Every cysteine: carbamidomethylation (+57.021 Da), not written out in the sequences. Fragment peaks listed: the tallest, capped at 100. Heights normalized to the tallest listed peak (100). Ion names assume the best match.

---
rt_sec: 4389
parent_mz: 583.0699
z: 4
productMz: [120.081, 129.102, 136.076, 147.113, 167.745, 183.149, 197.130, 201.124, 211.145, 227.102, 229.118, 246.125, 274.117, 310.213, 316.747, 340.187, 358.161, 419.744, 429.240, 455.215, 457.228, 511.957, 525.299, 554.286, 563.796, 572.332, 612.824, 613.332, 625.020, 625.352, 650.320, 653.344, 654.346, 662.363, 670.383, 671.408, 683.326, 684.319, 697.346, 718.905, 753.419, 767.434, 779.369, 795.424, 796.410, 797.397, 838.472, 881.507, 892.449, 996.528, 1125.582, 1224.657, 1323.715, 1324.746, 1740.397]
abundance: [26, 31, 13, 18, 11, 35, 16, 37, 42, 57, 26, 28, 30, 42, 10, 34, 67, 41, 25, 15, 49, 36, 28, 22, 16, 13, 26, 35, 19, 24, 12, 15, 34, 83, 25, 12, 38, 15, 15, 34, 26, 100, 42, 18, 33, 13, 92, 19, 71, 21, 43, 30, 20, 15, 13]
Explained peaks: 767.434 (y13^2+), 838.472 (b15^2+), 662.363 (y11^2+), 358.161 (b3), 227.102 (int. PE), 457.228 (b4), 1125.582 (y9), 211.145 (int. LP), 310.213 (int. PLV), 683.326 (b6), 201.124 (a2), 511.957 (y13^3+), 183.149 (int. LP-CO), 718.905 (y12^2+), 654.346 (y5), 340.187 (int. PEL), 796.410 (b7), 129.102 (y1-H2O), 1224.657 (y10), 525.299 (y4), 612.824 (y10^2+), 229.118 (b2), 753.419 (y6), 625.352 (y16^3+ iso1), 554.286 (b5), 996.528 (y8), 1323.715 (y11), 625.020 (y16^3+), 881.507 (y7), 147.113 (y1), 197.130 (int. VP), 455.215 (int. EEVP), 136.076 (immonium Y)
Top candidate: VEEVPELPLVVEDKVESYKK (very strong, 99%)
Modifications: none; Elemental formula: C106H173N23O35; Calculated mass: 2328.2464 Da; Precursor mass error: +1.7 ppm; Intensity explained: 71%; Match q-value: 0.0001; Measured neutral mass: 2328.250 Da; Stretches of unproven order: V1-E2, S17-K19

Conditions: The sample is from Rattus norvegicus. Enzymatic digestion was performed using trypsin. Recorded with HCD fragmentation (instrument: Orbitrap Exploris 480).